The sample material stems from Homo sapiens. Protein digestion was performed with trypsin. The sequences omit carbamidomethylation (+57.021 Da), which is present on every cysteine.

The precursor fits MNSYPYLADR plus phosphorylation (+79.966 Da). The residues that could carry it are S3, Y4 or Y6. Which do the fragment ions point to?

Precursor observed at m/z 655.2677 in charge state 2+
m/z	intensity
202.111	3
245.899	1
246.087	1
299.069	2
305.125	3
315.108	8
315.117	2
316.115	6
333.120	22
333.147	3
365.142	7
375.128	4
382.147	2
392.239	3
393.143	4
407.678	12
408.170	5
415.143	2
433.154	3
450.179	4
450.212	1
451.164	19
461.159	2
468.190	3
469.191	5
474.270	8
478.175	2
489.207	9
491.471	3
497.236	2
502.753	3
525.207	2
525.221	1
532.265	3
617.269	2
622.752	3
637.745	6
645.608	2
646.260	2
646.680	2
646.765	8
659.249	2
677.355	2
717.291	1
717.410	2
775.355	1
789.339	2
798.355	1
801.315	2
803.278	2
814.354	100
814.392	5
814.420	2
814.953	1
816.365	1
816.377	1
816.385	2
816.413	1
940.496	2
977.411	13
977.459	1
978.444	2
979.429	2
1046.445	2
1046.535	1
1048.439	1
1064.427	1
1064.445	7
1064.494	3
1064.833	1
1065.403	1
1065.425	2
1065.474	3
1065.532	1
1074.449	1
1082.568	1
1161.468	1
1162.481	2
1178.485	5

The modification sits at Y6, so the peptide is MNSYPY[Phospho]LADR. Ion evidence (y6^2+ at 407.678, y5 at 717.291 and y6 at 814.354) fits Y6, not Y4. Judged by b3 at 333.120, y6 at 814.354 and y7 at 977.411, the fit is to Y6 and not to S3.

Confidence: 99%
Labelled peaks: 474.270: y4; 717.291: y5 +Y[Phospho]; 814.354: y6 +P; 407.678: y6^2+; 977.411: y7 +Y; 489.207: y7^2+; 1064.445: y8 +S; 1178.485: y9 +N; 246.087: b2 +MN; 333.120: b3 +S; 1046.445: y8-H2O; 1161.468: y9-NH3; 315.108: b3-H2O; 478.175: b4-H2O; 305.125: a3; 646.260: prec-H2O^2+; 646.765: prec-NH3^2+; 365.142: internal NSY; 525.207: internal PY[Phospho]LA